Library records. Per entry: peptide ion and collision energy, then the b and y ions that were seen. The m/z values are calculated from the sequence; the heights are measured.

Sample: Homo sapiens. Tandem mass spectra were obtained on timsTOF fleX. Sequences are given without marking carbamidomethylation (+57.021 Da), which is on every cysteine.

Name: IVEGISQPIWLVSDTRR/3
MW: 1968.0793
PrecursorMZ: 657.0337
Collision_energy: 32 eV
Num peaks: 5
685.881 36 y11^2+
785.939 53 y13^2+
878.971 100 y15^2+
928.505 61 y16^2+
1145.643 30 y9

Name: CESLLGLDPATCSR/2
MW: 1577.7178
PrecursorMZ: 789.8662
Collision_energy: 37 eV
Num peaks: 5
806.346 12 y7
919.430 15 y8
976.452 100 y9
1056.503 18 b10
1202.620 20 y11

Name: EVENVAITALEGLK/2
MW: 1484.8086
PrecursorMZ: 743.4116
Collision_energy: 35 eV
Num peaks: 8
571.272 68 b5
642.309 100 b6
844.514 38 y8
856.441 69 b8
915.551 25 y9
1014.619 65 y10
1128.662 68 y11
1257.705 53 y12

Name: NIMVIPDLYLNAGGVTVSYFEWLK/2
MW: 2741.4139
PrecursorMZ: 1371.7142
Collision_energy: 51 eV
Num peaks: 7
896.491 22 b8
972.483 100 y7
1059.554 24 b9
1071.551 71 y8
1172.599 60 y9
1172.638 62 b10
1286.681 51 b11

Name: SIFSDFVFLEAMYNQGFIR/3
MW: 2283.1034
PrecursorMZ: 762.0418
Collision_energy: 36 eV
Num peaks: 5
897.458 100 y7
925.451 62 y15^2+
943.456 13 b8
1028.498 56 y8
1056.540 21 b9

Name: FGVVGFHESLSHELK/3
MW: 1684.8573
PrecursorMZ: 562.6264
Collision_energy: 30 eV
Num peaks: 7
726.414 37 y6
744.383 10 b7
770.383 100 b14^2+
942.489 68 y8
960.457 60 b9
1079.548 30 y9
1283.638 41 y11

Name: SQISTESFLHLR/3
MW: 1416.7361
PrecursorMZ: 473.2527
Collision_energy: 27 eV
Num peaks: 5
545.288 48 y9^2+
733.336 57 b7
901.489 100 y7
1002.537 79 y8
1089.569 17 y9